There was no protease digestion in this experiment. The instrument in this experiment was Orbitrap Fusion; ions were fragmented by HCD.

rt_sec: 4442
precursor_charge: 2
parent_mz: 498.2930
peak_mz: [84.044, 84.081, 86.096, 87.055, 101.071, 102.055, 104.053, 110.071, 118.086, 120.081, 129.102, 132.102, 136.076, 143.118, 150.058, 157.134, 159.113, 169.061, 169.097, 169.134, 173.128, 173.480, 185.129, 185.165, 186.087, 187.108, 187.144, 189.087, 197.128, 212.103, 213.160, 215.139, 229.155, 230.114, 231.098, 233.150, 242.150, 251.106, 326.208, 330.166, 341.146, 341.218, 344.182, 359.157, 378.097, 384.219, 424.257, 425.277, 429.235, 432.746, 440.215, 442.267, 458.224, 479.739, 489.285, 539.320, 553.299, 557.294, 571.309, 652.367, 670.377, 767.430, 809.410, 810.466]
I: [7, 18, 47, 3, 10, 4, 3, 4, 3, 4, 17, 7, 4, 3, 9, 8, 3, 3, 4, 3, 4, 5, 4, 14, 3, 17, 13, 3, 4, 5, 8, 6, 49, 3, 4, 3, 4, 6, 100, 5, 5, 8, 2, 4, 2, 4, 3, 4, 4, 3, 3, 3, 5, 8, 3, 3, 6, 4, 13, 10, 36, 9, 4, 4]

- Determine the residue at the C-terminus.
  Leucine or isoleucine, symbol L/I.

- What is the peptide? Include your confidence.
  * VIQTEVPPL, almost certain, 99%

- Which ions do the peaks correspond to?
  imm E-H2O (84.044); imm L/I (86.096); imm Q (101.071); imm E (102.055); y1 (132.102); internal VP-CO (169.134); a2 (185.165); internal VP (197.128); internal QT-H2O (212.103); b2 (213.160); y2 (229.155); internal QT (230.114); internal TE (231.098); internal IQ (242.150); y3 (326.208); internal TEV (330.166); internal QTE-H2O (341.146); b3 (341.218); internal QTE (359.157); b4-H2O (424.257); y4 (425.277); b4 (442.267); internal QTEV (458.224); p-H2O++ (489.285); b5-H2O (553.299); b5 (571.309); b6-H2O (652.367); b6 (670.377); b7 (767.430)

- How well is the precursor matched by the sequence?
  The m/z calculates to 498.2922, so the error is +1.6 ppm.

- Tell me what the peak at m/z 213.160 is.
  The ion b2 accounts for m/z 213.160: the first 2 residues (VI), charge 1+.

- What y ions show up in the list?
  y1, y2, y3 and y4.